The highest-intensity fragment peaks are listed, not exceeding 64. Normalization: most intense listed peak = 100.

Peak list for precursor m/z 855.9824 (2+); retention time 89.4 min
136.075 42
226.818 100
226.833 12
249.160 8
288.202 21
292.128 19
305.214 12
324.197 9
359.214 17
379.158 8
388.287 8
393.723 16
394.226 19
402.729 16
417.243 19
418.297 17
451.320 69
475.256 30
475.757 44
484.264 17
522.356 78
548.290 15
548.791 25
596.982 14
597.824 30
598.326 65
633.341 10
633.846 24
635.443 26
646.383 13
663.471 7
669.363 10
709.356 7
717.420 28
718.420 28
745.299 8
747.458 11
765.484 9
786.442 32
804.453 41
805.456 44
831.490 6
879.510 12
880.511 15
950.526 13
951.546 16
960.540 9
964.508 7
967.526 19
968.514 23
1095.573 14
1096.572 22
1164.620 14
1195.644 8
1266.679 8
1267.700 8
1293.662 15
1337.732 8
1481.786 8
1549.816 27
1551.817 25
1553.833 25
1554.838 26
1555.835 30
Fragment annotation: y2 +IR at 288.202; y3 +E at 417.243; y8 at 964.508; y10 +SI at 1164.620; y11 +E at 1293.662; b1 +[TMTpro]-I at 418.297; b4 +ESI at 747.458; b6 +YG at 967.526; imm(Y) at 136.075; intact tag at 305.214
Best match: [TMTpro]-IESIYGLVDEIR
Match confidence: weak, 45%
Other contenders: [TMTpro]-IESIYGLVDELR - weak, 45%
Further peaks fit a co-eluting peptide: [TMTpro]-VQNASYQVAAYLADEIAK[TMTpro] (3+, m/z 854.81): y1 at 451.320; y2 at 522.356; y3 at 635.443; b3 at 646.383; b4 at 717.420; b5 at 804.453; y5 at 879.510; b7 at 1095.573

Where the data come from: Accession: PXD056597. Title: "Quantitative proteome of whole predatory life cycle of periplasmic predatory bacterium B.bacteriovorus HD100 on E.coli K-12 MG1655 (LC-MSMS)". Origin (species): Bdellovibrio bacteriovorus HD100. Experimental condition: strain: HD100 and K-12 MG1655; material: cell pellet; genotype: wild type; medium: Ca/HEPES buffer. The digest was prepared with trypsin. Run on Orbitrap Fusion Lumos.